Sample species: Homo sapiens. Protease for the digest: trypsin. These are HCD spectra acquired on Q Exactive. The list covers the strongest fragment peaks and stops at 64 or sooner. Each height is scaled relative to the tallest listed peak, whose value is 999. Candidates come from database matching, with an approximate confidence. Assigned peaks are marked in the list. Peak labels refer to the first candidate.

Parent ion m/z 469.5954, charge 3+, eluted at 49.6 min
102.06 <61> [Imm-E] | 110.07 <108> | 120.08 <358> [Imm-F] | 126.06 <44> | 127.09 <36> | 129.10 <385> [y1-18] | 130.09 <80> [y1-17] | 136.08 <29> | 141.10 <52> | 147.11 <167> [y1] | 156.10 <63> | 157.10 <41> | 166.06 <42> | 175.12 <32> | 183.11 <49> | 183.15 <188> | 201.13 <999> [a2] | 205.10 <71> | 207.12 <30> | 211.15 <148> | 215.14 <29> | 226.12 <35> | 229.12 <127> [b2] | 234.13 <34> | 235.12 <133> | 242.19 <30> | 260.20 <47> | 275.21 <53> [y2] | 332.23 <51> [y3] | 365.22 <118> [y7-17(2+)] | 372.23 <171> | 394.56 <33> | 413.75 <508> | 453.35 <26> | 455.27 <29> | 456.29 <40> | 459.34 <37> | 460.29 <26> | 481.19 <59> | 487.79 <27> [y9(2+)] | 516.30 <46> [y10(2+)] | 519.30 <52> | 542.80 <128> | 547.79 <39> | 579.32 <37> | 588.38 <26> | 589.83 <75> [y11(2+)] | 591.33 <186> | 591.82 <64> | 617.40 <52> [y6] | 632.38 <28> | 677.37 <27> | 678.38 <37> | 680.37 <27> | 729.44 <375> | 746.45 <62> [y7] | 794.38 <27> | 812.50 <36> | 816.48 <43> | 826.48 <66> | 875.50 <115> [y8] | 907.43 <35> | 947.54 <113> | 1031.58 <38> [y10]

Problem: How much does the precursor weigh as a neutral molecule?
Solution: 1405.764 Da; that is (m/z − 1.00728) times 3.

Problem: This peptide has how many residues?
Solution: 13 residues.

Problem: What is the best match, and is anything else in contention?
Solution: DIFGVEETAIGKK
Est. probability: 99%
Other candidates: none